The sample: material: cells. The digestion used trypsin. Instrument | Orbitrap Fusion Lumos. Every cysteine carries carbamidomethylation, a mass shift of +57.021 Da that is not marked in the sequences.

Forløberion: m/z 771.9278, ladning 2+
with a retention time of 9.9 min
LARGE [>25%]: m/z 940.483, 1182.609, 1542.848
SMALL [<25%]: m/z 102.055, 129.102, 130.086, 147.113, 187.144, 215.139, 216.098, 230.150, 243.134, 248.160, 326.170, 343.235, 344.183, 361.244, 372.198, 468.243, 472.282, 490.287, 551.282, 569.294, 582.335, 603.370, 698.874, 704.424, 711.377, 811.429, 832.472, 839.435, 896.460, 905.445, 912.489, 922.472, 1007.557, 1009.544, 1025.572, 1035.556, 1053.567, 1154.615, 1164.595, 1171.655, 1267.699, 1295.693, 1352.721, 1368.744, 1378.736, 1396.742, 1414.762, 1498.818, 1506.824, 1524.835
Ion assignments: 147.113 -> y1; 248.160 -> y2; 361.244 -> y3; 490.287 -> y4; 603.370 -> y5; 940.483 -> b8; 1053.567 -> b9; 1182.609 -> b10; 1295.693 -> b11; 1396.742 -> b12; 698.874 -> b12 2+; 129.102 -> y1-H2O; 130.086 -> y1-NH3; 230.150 -> y2-H2O; 343.235 -> y3-H2O; 1368.744 -> y12-H2O; 922.472 -> b8-H2O; 1035.556 -> b9-H2O; 1164.595 -> b10-H2O; 1378.736 -> b12-H2O; 912.489 -> a8; 1025.572 -> a9; 1154.615 -> a10; 1267.699 -> a11; 1542.848 -> parent; 187.144 -> internal IT-CO; 215.139 -> internal IT; 243.134 -> internal EL; 326.170 -> internal EIT-H2O; 344.183 -> internal EIT; 102.055 -> immonium E
ID: RINLAENELEITK (confidence 0.99)
Modified residues: none; Elemental formula: C66H115N19O23; Calculated monoisotopic mass: 1541.8413 Da; Explained intensity: 82%; Cleavages seen: 5 of 12; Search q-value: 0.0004; Order not shown by the fragments: R1-E8